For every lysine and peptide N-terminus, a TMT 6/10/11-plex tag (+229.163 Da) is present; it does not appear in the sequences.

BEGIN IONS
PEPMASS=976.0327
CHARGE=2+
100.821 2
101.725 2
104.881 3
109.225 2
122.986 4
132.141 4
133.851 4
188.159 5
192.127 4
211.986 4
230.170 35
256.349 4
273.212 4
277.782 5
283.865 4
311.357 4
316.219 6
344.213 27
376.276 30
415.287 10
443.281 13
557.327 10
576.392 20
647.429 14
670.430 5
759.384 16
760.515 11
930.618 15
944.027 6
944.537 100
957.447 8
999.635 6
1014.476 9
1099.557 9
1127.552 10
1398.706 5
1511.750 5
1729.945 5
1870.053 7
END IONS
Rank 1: NVNSDM[Oxidation]DGILASLK
Match confidence: 99%
Molecular formula: C77[13C]8H145N19[15N]2O28S; Precursor error: +0.6 ppm; Bond coverage: 9 of 13; Protein match: Trifunctional enzyme subunit alpha, mitochondrial (HADHA, A0A8C0RD03); Protein's organism: Canis lupus; Observed mass: 1950.051 Da
Annotation:
230.170 cleaved tag
316.219 a1
344.213 b1
376.276 y1
415.287 a2
443.281 b2
557.327 b3
576.392 y3
647.429 y4
759.384 b5
760.515 y5
930.618 y7
957.447 b7-64
1014.476 b8-64
1127.552 b9-64
1398.706 b12-64

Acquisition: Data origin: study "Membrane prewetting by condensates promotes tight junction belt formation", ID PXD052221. The sample was prepared from Canis lupus familiaris. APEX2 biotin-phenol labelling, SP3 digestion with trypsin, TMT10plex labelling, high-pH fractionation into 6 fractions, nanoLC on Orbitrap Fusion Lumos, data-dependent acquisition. Sample conditions: strain: MDCK-II. Proteolysis: trypsin. Spectra were acquired on Orbitrap Fusion Lumos.